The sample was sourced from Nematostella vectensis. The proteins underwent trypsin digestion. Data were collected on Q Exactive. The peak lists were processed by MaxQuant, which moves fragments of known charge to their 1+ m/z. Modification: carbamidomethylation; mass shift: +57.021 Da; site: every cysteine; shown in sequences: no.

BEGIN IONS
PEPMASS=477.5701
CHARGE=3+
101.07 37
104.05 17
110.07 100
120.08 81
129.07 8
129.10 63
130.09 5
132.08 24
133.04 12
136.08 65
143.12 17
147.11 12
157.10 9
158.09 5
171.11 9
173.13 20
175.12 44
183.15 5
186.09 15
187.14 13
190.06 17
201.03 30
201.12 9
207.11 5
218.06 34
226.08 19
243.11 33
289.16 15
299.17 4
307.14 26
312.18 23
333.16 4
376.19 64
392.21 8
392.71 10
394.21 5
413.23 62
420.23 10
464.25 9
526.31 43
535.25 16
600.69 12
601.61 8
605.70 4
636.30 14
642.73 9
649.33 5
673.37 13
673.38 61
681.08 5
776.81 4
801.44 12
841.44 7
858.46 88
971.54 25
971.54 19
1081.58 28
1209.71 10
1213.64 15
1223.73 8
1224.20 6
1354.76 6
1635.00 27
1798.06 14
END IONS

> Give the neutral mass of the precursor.
Multiplying (m/z − 1.00728) by 3 gives a neutral mass of 1429.688 Da.

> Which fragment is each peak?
[(175.12, "y1 +R"), (312.18, "y2 +H"), (413.23, "y3 +T"), (207.11, "y3^2+"), (526.31, "y4 +L"), (673.38, "y5 +F"), (801.44, "y6 +Q"), (858.46, "y7 +G"), (971.54, "y8 +L"), (1213.64, "y10 +NQ"), (218.06, "b2 +GC"), (158.09, "y1-17"), (392.21, "y6-18^2+"), (392.71, "y6-17^2+"), (841.44, "y7-17"), (1081.58, "y9-18"), (190.06, "a2"), (143.12, "int LG-28"), (171.11, "int LG"), (186.09, "int GQ"), (243.11, "int NQ"), (299.17, "int QLG"), (333.16, "int GQF"), (101.07, "immonium Q"), (110.07, "immonium H"), (120.08, "immonium F"), (133.04, "immonium C(cam)")]

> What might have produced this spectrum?
GCNQLGQFLTHR
How sure: high

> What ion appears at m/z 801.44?
The peak at m/z 801.44 comes from y6, that is, the last 6 residues (QFLTHR), charge 1+.

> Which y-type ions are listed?
y1, y2, y3, y4, y5, y6, y7, y8 and y10.

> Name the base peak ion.
m/z 110.07 is identified as immonium H, representing the immonium ion of histidine.

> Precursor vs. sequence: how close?
The error is 0.0 ppm, given a calculated m/z of 477.5701.